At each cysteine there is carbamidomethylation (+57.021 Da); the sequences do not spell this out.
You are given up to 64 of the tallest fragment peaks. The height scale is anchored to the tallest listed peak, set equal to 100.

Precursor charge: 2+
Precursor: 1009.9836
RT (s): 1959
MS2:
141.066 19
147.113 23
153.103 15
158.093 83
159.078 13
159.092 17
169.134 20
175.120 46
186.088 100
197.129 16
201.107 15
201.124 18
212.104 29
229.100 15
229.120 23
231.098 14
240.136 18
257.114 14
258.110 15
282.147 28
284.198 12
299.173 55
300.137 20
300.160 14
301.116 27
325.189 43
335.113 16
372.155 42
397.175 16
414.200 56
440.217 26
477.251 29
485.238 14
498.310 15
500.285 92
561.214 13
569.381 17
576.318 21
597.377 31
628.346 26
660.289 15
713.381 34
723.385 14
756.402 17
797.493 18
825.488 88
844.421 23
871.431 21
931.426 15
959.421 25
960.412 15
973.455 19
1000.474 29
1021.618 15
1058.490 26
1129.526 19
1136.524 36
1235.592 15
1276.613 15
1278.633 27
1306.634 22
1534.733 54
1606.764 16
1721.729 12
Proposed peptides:
* NALDAPMAVYEMHVGSWK (high)
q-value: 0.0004
Order not shown by the fragments: N1-A2, P6-M7, G15-W17
Assignments:
147.113 → y1
477.251 → y4
576.318 → y5
713.381 → y6
844.421 → y7
973.455 → y8
1136.524 → y9
1235.592 → y10
1306.634 → y11
1534.733 → y13
186.088 → b2
299.173 → b3
414.200 → b4
485.238 → b5
282.147 → b3-NH3
397.175 → b4-NH3
158.093 → a2
300.137 → APM internal
561.214 → YEMH internal
159.092 → immonium W

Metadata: Taxonomy: Nitrospira moscoviensis. Experimental condition: strain: M-1; genome: NZ_CP011801.1; material: cells; medium: NOB mineral salts medium with nitrite; setting: membrane bioreactor, steady state; extract: membrane protein fraction (DDM solubilised). Enzyme: trypsin. Note that the instrument was Q Exactive.